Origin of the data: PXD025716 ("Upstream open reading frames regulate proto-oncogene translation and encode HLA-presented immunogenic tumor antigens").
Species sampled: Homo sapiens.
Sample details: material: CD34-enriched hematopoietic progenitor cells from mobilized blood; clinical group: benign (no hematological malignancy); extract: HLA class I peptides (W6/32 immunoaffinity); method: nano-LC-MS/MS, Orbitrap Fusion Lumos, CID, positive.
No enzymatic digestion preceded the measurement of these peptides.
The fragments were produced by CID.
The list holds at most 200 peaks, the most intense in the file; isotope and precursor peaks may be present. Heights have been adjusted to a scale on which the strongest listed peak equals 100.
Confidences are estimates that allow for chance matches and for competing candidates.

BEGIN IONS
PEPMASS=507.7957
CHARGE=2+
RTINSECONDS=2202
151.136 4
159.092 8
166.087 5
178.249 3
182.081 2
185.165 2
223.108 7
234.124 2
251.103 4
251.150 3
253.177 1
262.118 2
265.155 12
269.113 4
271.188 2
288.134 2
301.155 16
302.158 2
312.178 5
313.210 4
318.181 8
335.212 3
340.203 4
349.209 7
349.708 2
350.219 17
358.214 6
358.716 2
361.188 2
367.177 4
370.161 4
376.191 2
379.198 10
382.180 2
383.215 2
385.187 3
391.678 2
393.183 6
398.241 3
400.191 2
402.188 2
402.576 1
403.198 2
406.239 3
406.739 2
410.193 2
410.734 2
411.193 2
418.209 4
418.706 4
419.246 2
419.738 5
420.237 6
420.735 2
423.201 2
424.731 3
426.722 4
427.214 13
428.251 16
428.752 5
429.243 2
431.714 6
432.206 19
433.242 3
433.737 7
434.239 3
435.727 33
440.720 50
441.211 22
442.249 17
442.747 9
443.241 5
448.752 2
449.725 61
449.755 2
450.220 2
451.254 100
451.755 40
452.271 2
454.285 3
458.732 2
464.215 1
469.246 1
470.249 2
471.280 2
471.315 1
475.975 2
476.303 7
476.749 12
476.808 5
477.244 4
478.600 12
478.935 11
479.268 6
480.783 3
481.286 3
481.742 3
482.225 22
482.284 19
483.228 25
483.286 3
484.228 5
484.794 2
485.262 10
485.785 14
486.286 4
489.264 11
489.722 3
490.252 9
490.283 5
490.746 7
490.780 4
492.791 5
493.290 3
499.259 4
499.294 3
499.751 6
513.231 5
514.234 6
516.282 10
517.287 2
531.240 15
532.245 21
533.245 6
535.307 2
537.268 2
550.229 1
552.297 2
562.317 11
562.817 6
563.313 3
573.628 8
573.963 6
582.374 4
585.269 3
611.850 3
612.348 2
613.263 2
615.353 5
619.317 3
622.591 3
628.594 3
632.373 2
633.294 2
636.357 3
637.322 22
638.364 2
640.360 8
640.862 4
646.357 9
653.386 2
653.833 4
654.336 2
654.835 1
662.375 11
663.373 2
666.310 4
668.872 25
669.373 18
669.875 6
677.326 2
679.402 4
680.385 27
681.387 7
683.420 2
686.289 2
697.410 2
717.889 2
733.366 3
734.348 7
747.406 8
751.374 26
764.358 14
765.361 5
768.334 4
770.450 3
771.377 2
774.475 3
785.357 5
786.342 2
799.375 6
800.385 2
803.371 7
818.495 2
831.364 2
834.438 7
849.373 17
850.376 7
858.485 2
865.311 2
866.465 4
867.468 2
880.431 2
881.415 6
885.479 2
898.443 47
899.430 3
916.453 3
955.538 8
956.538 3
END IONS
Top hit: RRSVPTWL
Assignment confidence: highly likely, 90%
Other contenders: none
Modified residues: none | Backbone bonds with an ion: 6 of 7 | From protein: Small ribosomal subunit protein uS15 (RPS13, P62277) | Position in protein: 19-26 | Residues the ladder does not order: P5-T6
Assigned peaks:
- 318.181: y2
- 516.282: y4
- 615.353: y5
- 858.485: y7
- 313.210: b2
- 697.410: b6
- 349.209: b6^2
- 442.249: b7^2
- 383.215: b3-NH3
- 482.284: b4-NH3
- 679.402: b6-H2O
- 680.385: b6-NH3
- 340.203: b6-H2O^2
- 866.465: b7-NH3
- 433.242: b7-H2O^2
- 433.737: b7-NH3^2
- 159.092: W immonium
- 349.708: b6^2+i
- 434.239: b7-NH3^2+i
- 442.747: b7^2+i
- 483.286: b4-NH3+i
- 517.287: y4+i
- 681.387: b6-NH3+i
- 867.468: b7-NH3+i